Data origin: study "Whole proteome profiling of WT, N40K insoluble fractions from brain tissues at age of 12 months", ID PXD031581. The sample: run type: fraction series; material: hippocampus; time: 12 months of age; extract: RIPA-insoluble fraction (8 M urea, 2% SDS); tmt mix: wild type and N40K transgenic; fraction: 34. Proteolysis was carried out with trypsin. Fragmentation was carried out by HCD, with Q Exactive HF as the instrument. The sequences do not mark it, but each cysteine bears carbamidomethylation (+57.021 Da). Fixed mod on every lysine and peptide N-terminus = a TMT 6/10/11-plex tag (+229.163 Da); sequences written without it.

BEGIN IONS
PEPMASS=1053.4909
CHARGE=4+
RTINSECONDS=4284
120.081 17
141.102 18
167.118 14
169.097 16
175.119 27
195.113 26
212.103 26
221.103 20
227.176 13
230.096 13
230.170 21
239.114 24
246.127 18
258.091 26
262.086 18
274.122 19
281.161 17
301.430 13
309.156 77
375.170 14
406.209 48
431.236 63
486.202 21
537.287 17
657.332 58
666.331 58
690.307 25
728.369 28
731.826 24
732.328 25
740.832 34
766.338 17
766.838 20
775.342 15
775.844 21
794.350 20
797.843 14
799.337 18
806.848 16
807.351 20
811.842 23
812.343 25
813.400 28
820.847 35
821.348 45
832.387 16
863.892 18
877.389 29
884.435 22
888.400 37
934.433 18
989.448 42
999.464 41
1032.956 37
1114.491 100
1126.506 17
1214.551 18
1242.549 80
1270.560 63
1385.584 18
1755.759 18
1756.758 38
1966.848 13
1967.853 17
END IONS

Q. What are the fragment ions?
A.
y1 +R: 175.119
y4 +GQA: 431.236
y6 +PE: 657.332
y7 +A: 728.369
y8 +C: 888.400
y9 +T: 989.448
y10 +H: 1126.506
y12 +GS: 1270.560
y13 +D: 1385.584
y16 +PCL: 1755.759
y18 +PN: 1966.848
b3 +SGY: 537.287
b4 +E: 666.331
b5 +F: 813.400
b6 +A: 884.435
b7 +D: 999.464
b8 +D: 1114.491
b9 +Q: 1242.549
b10++ +H: 690.307
b11++ +T: 740.832
b12++ +C: 820.847
b13++ +I: 877.389
y15-NH3++: 821.348
b11-H2O++: 731.826
b12-H2O++: 811.842
a9: 1214.551
int AP-CO: 141.102
int PP-CO: 167.118
int AP: 169.097
int PP: 195.113
int PN: 212.103
int HT-H2O: 221.103
int IL: 227.176
int PC-CO: 230.096
int HT: 239.114
int CI-CO: 246.127
int PC: 258.091
int TC: 262.086
int CI: 274.122
int PPN: 309.156
int TCI: 375.170
int PPPN: 406.209
int PCLD: 486.202
imm(F): 120.081
tag ion: 230.170
b11-H2O++ M+1: 732.328
b12-H2O++ M+1: 812.343
y16 M+1: 1756.758
y18 M+1: 1967.853

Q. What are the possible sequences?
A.
#1 SGYEFADDQHTCILIAPPPNPCLDGSHTCAPEGQAR, probability 99%

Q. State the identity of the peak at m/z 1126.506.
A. What appears at m/z 1126.506 is y10, namely the last 10 residues (HTCAPEGQAR), charge 1+.

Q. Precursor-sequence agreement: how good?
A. The theoretical m/z is 1053.4859, which gives an error of +4.7 ppm.